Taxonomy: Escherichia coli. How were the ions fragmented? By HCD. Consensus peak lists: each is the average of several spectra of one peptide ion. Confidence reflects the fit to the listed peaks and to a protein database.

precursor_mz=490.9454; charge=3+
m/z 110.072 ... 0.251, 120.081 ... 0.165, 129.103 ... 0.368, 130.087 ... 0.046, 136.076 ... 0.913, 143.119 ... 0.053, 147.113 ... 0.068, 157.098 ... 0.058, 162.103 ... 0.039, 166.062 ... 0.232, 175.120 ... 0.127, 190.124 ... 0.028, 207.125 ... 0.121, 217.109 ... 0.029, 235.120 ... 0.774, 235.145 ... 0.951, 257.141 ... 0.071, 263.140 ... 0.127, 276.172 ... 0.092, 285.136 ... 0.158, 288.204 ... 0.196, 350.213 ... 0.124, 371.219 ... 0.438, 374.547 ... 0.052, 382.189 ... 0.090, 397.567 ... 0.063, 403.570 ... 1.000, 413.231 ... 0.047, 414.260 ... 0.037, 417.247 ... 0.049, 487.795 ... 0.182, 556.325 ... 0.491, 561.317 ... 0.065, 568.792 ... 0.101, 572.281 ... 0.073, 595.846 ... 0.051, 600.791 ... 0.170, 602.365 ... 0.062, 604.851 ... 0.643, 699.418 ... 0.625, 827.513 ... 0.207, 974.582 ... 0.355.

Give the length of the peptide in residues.
The peptide has 12 residues.

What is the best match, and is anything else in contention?
1) YVPHFKPGKELR (confidence 99%)

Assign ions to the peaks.
y_1 = 175.120, y_2 = 288.204, y_3 = 417.247, y_5 = 602.365, y_6 = 699.418, y_6 2+ = 350.213, y_7 = 827.513, y_7 2+ = 414.260, y_8 = 974.582, y_8 2+ = 487.795, y_9 2+ = 556.325, y_9 3+ = 371.219, y_10 2+ = 604.851, y_10 3+ = 403.570, b_2 = 263.140, y_10-H2O 2+ = 595.846, a_2 = 235.145, int PH-CO = 207.125, int PH = 235.120, int HF-CO = 257.141, int FK = 276.172, int HF = 285.136, int PHF = 382.189, int HFK = 413.231, H immonium = 110.072, F immonium = 120.081, Y immonium = 136.076